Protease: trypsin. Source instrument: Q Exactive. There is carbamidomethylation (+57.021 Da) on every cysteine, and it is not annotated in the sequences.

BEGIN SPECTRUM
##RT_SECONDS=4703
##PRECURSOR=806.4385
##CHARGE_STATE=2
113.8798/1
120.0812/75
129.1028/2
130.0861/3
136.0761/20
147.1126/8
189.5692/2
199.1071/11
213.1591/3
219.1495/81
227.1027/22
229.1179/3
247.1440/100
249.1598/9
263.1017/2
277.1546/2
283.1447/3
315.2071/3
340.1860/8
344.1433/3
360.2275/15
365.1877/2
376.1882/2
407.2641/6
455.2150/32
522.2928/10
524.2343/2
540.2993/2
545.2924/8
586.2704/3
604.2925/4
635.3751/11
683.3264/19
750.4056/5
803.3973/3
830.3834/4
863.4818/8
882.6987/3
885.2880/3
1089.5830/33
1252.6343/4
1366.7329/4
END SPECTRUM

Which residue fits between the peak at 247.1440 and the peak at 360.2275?
The difference is 113.0835, which corresponds to leucine or isoleucine (L/I), residue mass 113.0841.

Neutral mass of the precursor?
By the relation M = (m/z − 1.00728) × 2, M is 1610.862 Da.

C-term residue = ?
It is lysine (K).

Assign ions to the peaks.
120.0812: imm(F)
129.1028: y1-H2O
130.0861: y1-NH3
136.0761: imm(Y)
147.1126: y1
199.1071: internal-PE-CO
213.1591: internal-VL
219.1495: a2
227.1027: internal-PE
229.1179: internal-LD
247.1440: b2
249.1598: internal-LY-CO
263.1017: internal-DF
277.1546: internal-LY
340.1860: internal-PEL
344.1433: internal-DLD
360.2275: b3
376.1882: internal-LDF
407.2641: y3
455.2150: internal-PELD
522.2928: y4
545.2924: y9^2
635.3751: y5
683.3264: internal-PELDLD
750.4056: y6
863.4818: y7
1089.5830: y9
1252.6343: y10

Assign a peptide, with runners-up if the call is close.
- FVLYPELDLDFLK (high, 99%)

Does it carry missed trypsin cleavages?
Missed sites: 0.

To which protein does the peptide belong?
Serine hydroxymethyltransferase (glyA, A0A7W8LM58, Treponema ruminis), residues 482 to 494 (not unique: other genes encoding it, 1).

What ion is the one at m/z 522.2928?
m/z 522.2928, ion y4, the last 4 residues (DFLK), charge 1+.

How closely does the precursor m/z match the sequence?
Using the theoretical m/z of 806.4371, one obtains an error of +1.8 ppm.